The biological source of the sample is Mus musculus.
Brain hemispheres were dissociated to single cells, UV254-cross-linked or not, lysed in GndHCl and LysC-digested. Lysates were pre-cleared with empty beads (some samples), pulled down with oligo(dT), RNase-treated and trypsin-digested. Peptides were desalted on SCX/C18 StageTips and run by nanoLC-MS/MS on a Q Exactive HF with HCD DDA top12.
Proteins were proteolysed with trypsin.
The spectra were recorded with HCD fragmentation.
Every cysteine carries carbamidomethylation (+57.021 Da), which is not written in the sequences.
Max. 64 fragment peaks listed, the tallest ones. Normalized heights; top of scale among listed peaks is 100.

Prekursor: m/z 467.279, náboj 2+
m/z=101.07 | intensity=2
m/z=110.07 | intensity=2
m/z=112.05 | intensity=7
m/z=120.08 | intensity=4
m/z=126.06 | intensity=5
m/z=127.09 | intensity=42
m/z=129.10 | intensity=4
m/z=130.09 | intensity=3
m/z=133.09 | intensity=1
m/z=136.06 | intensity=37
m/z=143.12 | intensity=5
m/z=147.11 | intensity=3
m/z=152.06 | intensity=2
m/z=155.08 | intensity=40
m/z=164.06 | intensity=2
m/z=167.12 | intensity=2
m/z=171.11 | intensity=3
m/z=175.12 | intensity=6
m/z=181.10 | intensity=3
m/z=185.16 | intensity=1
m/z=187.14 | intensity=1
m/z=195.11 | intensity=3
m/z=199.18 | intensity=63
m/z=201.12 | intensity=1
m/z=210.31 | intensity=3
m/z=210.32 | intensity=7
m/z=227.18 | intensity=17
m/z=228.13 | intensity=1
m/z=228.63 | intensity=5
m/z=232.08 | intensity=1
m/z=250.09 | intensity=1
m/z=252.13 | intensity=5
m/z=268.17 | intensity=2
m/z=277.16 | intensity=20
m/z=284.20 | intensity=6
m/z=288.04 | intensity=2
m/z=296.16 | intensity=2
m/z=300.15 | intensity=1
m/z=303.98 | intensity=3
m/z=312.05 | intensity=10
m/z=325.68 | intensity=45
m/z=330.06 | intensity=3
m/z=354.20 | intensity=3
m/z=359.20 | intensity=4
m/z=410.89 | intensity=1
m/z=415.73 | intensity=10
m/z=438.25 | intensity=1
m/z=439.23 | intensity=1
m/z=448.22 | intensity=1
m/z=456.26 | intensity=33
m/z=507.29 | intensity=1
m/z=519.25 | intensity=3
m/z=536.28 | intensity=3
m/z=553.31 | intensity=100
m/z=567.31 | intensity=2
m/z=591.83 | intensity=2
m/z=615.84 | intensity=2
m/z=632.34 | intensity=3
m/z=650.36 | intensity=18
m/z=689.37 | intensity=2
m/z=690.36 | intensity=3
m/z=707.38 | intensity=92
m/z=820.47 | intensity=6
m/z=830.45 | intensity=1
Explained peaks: 175.12 is y1 +R; 359.20 is y3 +PS; 456.26 is y4 +P; 228.63 is y4++; 553.31 is y5 +P; 277.16 is y5++; 650.36 is y6 +P; 325.68 is y6++; 707.38 is y7 +G; 354.20 is y7++; 820.47 is y8 +L; 227.18 is b2 +LL; 284.20 is b3 +G; 438.25 is y4-H2O; 439.23 is y4-NH3; 536.28 is y5-NH3; 689.37 is y7-H2O; 690.36 is y7-NH3; 199.18 is a2; 127.09 is internal GP-CO; 143.12 is internal LG-CO; 155.08 is internal GP; 167.12 is internal PP-CO; 171.11 is internal LG; 195.11 is internal PP; 252.13 is internal GPP; 268.17 is internal LGP
Proposed peptide: LLGPPPPSR, probability 0.99
Modifications: none; Intensity explained: 79%; Cleavages seen: 7 of 8; From protein: Serine/threonine-protein phosphatase 1 regulatory subunit 10 (Ppp1r10, Q80W00); Protein positions: 666-674; Organism: Mus musculus; Observed mass: 932.543 Da; Residues the ladder does not order: P7-S8